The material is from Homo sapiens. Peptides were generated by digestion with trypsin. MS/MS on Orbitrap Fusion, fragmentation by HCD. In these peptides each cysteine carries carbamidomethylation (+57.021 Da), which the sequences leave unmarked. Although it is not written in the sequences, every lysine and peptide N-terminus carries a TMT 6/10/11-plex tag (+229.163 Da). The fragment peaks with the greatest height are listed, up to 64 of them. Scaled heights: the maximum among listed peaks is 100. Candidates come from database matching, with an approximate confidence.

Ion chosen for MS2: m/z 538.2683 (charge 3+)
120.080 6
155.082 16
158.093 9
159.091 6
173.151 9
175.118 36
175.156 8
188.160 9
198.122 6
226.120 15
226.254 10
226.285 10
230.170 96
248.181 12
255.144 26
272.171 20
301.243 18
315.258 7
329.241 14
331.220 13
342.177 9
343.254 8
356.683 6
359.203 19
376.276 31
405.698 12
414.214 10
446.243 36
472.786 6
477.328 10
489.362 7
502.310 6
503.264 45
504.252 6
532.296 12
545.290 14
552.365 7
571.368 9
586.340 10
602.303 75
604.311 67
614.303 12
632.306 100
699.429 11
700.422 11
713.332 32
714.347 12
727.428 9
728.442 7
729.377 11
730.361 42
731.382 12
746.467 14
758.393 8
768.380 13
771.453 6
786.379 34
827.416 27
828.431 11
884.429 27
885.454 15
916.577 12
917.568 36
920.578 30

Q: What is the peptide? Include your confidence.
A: TDGEPGPQGWSPR
Match probability: 99%
Other candidates: n/a

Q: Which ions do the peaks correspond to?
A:
- PG internal, 155.082
- y1-NH3, 158.093
- imm(W), 159.091
- y1, 175.118
- PQ-CO internal, 198.122
- PQ internal, 226.120
- whole tag, 230.170
- y2-NH3, 255.144
- y2, 272.171
- b1, 331.220
- y3-NH3, 342.177
- y3, 359.203
- y7-NH3^2, 405.698
- y7^2, 414.214
- b2, 446.243
- b3, 503.264
- y5, 602.303
- a4, 604.311
- b4, 632.306
- y6-NH3, 713.332
- y6, 730.361
- b6, 786.379
- y7, 827.416
- y8, 884.429

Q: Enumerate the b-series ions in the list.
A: b1, b2, b3, b4 and b6.

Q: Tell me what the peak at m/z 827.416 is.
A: Assignment for m/z 827.416: y7, i.e. the last 7 residues (PQGWSPR), charge 1+.